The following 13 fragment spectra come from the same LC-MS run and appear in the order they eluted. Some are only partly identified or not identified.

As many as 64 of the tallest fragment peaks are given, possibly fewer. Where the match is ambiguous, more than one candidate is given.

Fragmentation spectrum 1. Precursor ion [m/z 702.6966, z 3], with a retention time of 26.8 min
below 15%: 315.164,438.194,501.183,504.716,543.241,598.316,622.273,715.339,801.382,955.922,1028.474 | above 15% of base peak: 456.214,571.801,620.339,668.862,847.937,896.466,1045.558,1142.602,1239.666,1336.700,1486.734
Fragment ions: y17^2+ (896.466); y10 (1142.602); y11 (1239.666); y12 (1336.700); y12^2+ (668.862); y9 (1045.558); y11^2+ (620.339); y16^2+ (847.937); y10^2+ (571.801); PPSSS internal (456.214); b3 (315.164)
Interpretation: NISPPSSSPPPPSAEEVTK(+57.02)K (30%); something unlisted (70%)

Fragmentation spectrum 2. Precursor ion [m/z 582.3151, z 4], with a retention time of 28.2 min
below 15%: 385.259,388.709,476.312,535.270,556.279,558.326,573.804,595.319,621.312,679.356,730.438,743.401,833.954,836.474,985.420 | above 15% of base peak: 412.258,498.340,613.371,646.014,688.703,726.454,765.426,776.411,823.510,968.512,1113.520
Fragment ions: y7 (823.510); y17^3+ (646.014); y18^3+ (688.703); y4 (498.340); y5 (613.371); y7^2+ (412.258); y6 (726.454); y13^2+ (765.426); y17^2+ (968.512); y3 (385.259); y14^2+ (833.954); y8^2+ (476.312)
Interpretation: VYKGPDHPH(+15.99)EAQKPLDLPIR (35%); VYKGPDHP(+15.99)HEAQKPLDLPIR (25%); VYKGPDH(+15.99)PHEAQKPLDLPIR (5%); something unlisted (35%)

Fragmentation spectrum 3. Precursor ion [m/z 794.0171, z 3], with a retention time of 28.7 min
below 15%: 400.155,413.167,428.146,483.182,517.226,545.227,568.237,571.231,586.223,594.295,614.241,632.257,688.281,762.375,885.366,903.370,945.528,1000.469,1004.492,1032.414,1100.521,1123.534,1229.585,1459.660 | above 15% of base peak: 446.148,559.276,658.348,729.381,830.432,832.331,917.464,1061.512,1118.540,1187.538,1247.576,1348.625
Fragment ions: y12 (1118.540); y8 (830.432); y9 (917.464); y13 (1247.576); y7 (729.381); y11 (1061.512); y14 (1348.625); y6 (658.348); y5 (559.276); b8 (832.331); b4 (446.148); y13-H2O (1229.585); b6 (632.257); y15-H2O (1459.660); y10 (1004.492); y12-H2O (1100.521); b5 (545.227); b10 (1032.414); b4-H2O (428.146); b9-H2O (885.366); b9 (903.370); DEAP internal (413.167); b6-H2O (614.241); a5 (517.226)
Interpretation: (+27.99)-NSSEVSAEAETEGGSSTAVDEAPK (60%); NS(+27.99)SEVSAEAETEGGSSTAVDEAPK (15%); NSS(+27.99)EVSAEAETEGGSSTAVDEAPK (15%); something unlisted (10%)

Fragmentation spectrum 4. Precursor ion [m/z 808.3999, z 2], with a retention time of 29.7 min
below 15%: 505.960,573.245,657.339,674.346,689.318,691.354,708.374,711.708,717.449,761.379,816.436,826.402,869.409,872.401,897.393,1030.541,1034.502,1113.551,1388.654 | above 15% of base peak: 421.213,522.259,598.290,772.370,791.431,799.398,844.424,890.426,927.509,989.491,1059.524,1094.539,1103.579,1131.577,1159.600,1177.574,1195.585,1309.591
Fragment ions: b11 (1195.585); y4 (421.213); b7 (772.370); y8 (844.424); b10 (1094.539); precursor-H2O^2+ (799.398); b11-H2O (1177.574); b11^2+ (598.290); y5 (522.259); b7-CH4SO (708.374); b10-CH4SO (1030.541); y8-H2O (826.402); b6 (657.339)
Interpretation: KVAPNM(+15.99)DPPQTPSAF (70%); KVAP(+15.99)NMDPPQTPSAF (10%); something unlisted (20%)

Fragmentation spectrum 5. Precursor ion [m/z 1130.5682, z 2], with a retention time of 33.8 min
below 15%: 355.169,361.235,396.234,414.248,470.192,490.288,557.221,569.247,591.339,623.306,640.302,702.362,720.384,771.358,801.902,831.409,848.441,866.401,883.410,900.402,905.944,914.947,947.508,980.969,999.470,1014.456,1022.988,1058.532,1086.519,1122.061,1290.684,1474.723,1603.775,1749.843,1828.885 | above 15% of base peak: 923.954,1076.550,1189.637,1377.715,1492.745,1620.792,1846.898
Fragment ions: y16 (1846.898); y13 (1492.745); y12 (1377.715); y16^2+ (923.954); y14 (1620.792); y9 (1076.550); y10 (1189.637); y7 (848.441); y11 (1290.684); y8 (947.508); y16-H2O (1828.885); y14-NH3 (1603.775); y15 (1749.843); y16-H2O^2+ (914.947); PEQD internal (470.192); y5 (591.339); y6 (720.384); y13-H2O (1474.723); y17^2+ (980.969); y7-NH3 (831.409); precursor-NH3^2+ (1122.061); y4 (490.288); y9-H2O (1058.532); y14-H2O^2+ (801.902); PEQDS internal (557.221); y18-NH3^2+ (1022.988); b6-NH3 (623.306)
Interpretation: VVTNPEQDSTLEVQETETLK (98%)

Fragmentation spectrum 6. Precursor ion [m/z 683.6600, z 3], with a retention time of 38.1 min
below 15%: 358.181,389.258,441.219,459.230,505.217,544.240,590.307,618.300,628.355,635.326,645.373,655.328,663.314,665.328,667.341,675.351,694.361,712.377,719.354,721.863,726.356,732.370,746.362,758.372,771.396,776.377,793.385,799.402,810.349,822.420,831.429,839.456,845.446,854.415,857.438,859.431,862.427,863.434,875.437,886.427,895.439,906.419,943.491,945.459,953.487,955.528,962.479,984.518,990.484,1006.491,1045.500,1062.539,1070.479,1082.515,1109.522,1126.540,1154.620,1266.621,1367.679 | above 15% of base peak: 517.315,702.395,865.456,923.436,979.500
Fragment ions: y6 (702.395); y8 (979.500); y7 (865.456); b8 (923.436); y4 (517.315); y8-NH3 (962.479); b7 (776.377); y5 (645.373); y3 (389.258); y9-CH4SO (1062.539); y12-CH4SO (1367.679); b9 (1070.479); b5 (618.300); b6 (719.354); y14^2+ (854.415); b4 (505.217); y5-NH3 (628.355); y9 (1126.540); y9-NH3 (1109.522); b7-H2O (758.372); a5 (590.307)
Interpretation: MLPM(+31.99)ITGFM(+15.99)NYGQQTLR (45%); M(+31.99)LPMITGFM(+15.99)NYGQQTLR (40%)

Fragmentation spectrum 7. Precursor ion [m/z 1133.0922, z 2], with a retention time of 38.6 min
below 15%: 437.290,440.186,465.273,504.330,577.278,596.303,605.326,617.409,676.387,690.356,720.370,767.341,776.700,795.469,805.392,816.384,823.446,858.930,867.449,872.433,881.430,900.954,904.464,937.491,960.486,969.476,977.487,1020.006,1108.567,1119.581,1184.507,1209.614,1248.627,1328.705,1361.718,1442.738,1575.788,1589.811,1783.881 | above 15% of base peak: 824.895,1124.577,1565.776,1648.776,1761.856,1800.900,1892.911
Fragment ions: y16 (1800.900); b15 (1648.776); precursor-NH3^2+ (1124.577); b17 (1892.911); b16 (1761.856); b15^2+ (824.895); b15-NH3^2+ (816.384); y16-NH3 (1783.881); y16^2+ (900.954); y14 (1589.811); b4 (465.273); b10 (1108.567); y12 (1328.705); a4 (437.290); b16^2+ (881.430); y18^2+ (1020.006); y17^2+ (969.476); y13 (1442.738); b16-H2O^2+ (872.433); b11 (1209.614); b7 (823.446); y4 (504.330); y5 (617.409); b8 (937.491); y17-H2O^2+ (960.486); b11-H2O^2+ (596.303); b6 (676.387); b9-NH3 (977.487)
Interpretation: IITHPNFNGNTLD(-18.01)NDIMLIK (45%); IITHPNFNGNTLDND(-18.01)IMLIK (45%); something unlisted (10%)

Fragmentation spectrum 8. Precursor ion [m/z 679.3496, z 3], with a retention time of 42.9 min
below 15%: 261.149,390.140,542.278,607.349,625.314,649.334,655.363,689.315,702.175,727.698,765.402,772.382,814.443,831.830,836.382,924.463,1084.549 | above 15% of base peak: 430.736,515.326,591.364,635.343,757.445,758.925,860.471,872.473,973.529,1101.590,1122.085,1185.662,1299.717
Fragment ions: y5 (515.326); y9 (973.529); y10 (1101.590); y8 (872.473); y7 (757.445); b4 (390.140); b6 (689.315); y10-NH3 (1084.549); b7 (836.382); b6-CH4SO (625.314); b7-CH4SO (772.382)
Interpretation: GM(+15.99)NAWLFVQTDEIPSAIK (80%); GMNAW(+15.99)LFVQTDEIPSAIK (10%)

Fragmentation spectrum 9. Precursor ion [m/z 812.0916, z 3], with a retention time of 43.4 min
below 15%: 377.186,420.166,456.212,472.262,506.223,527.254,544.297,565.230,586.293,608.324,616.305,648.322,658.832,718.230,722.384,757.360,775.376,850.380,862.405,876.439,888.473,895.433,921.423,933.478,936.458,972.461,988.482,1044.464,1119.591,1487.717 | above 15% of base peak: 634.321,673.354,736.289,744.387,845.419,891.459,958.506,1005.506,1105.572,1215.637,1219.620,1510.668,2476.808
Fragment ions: b12 (1219.620); y9 (1005.506); b10 (958.506); y6 (673.354); y7 (744.387); y8 (891.459); b9 (845.419); y11 (1215.637); b6 (634.321); b11 (1105.572); b13^2+ (658.832); y11^2+ (608.324); PTQE internal (456.212); b6-H2O (616.305); y9-NH3 (988.482)
Interpretation: KGEVGYPGGIFNPLNFAPTQEAK (90%)

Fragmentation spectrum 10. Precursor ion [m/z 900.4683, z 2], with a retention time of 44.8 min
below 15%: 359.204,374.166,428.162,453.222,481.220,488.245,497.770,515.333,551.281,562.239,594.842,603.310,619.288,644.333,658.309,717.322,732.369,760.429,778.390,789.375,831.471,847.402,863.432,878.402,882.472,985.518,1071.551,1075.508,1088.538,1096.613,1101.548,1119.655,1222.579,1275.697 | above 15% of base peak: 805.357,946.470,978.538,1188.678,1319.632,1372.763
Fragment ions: y14 (1372.763); y12 (1188.678); y10 (978.538); y8 (760.429); y9 (831.471); y13 (1275.697); y12^2+ (594.842); y5 (515.333)
Interpretation: DPNTPSPIFAGSTGGLLR (90%)

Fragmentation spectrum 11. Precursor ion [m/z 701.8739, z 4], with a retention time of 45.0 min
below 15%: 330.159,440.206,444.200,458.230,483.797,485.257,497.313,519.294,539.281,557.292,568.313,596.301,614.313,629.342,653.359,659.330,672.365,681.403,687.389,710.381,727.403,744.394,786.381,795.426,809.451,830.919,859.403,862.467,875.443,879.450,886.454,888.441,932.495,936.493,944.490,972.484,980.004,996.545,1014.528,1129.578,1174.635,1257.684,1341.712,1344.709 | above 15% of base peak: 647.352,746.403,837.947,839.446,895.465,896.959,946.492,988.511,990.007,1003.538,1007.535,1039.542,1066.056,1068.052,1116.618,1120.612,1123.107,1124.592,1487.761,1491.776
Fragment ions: y17^2+ (990.007); y19^2+ (1068.052); y15^2+ (896.959); y20^2+ (1124.592); y8 (1007.535); y16^2+ (946.492); y9 (1120.612); y14^2+ (839.446); y5 (647.352); y12 (1491.776); y18^2+ (1039.542); y10 (1257.684); y7 (936.493); y11 (1344.709); y10^2+ (629.342); b5-H2O (539.281); y4 (519.294); b7-NH3 (710.381); b5 (557.292); b7 (727.403); b4 (458.230); y14-NH3^2+ (830.919); b6-NH3 (653.359); y15-NH3^2+ (888.441); b8-NH3 (809.451); FSHL internal (485.257)
Interpretation: LNTEVLGVSVDSVFSHLAW(+3.99)VQTDRK (85%); something unlisted (15%)

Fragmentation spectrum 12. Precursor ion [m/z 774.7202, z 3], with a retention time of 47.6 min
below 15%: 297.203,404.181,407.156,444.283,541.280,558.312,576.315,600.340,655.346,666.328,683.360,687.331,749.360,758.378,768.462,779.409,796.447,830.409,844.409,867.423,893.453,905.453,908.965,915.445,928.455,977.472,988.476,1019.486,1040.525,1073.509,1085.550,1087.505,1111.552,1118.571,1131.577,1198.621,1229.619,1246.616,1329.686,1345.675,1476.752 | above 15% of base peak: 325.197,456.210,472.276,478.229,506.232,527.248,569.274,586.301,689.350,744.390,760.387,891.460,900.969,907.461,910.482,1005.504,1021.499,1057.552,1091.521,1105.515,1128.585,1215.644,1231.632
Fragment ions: y9 (1005.504); PGGIFN internal (586.301); b11 (1091.521); y7 (744.390); y8 (891.460); y11 (1231.632); a5 (478.229); b5 (506.232); PTQE internal (456.210); PTQEA internal (527.248); b11-H2O (1073.509); y9-NH3 (988.476); y17^2+ (908.965); y6-H2O (655.346); y12 (1345.675); b9 (830.409); y10 (1118.571); b10 (977.472)
Interpretation: GEVGYPGGIFNP(+15.99)LNFAPTQEAK (25%); GEVGYPGGIFNPLNFAP(+15.99)TQEAK (15%); something unlisted (60%)

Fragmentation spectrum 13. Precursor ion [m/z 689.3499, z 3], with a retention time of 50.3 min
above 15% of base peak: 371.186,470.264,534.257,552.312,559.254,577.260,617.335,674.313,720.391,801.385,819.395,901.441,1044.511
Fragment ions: b9 (1044.511); b7 (819.395); b4 (470.264); b7-H2O (801.385); b5 (617.335)
Interpretation: LEQVFSDPQVLNFFANPT (90%)

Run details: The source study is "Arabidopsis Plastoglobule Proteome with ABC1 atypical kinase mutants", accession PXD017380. Sample organism: Arabidopsis thaliana. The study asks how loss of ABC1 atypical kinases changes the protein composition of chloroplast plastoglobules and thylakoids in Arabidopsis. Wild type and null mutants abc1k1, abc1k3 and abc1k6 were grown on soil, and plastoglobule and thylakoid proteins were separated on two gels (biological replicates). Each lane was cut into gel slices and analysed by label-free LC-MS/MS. Sample details: strain: Col-0; time: 2.5 weeks growth; medium: soil, 16 hour photoperiod. The digesting enzyme was trypsin. MS used: Q Exactive.